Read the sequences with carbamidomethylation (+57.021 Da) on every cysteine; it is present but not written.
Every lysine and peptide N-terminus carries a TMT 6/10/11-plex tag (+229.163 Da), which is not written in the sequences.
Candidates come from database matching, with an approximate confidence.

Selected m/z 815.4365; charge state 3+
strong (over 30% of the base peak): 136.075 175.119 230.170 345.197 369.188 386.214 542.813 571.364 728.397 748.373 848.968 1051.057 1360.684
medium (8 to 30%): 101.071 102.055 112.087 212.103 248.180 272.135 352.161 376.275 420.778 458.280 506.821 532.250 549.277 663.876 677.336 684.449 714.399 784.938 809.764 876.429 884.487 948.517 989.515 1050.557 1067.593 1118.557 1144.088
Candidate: DIILREDLEELQAQYPNR
Match probability: 0.99
Alternative assignments: nothing close
Modified residues: only the fixed ones | Molecular formula: C104[13C]4H175N28[15N]O35 | Mass error: -1.4 ppm | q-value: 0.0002 | Source protein: NADH-cytochrome b5 reductase 1 (Cyb5r1, Q9DB73) | Neutral mass: 2443.288 Da
Peak assignments: Q immonium at 101.071, E immonium at 102.055, R-NH3 immonium at 112.087, Y immonium at 136.075, y1 at 175.119, PN internal at 212.103, tag ion at 230.170, y2-NH3 at 272.135, b1 at 345.197, y3-NH3 at 369.188, y3 at 386.214, b5++ at 420.778, b2 at 458.280, y4-NH3 at 532.250, b7++ at 542.813, y4 at 549.277, b3 at 571.364, b9++ at 663.876, y5 at 677.336, b4 at 684.449, b10++ at 728.397, y6 at 748.373, b11++ at 784.938, parent-NH3+++ at 809.764, b12++ at 848.968, y7 at 876.429, b13++ at 884.487, b14++ at 948.517, y8 at 989.515, y17++ at 1050.557, y17++ M+1 at 1051.057, b7-NH3 at 1067.593, y9 at 1118.557, y11 at 1360.684

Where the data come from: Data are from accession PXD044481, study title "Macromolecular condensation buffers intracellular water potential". The sample was sourced from Mus musculus. Conditions of this sample: material: primary lung fibroblasts; tmt channels: control, hypoosmotic, hyperosmotic, low temperature, high temperature (duplicates) mixed in one run. Digest: trypsin. Acquired on Q Exactive with HCD.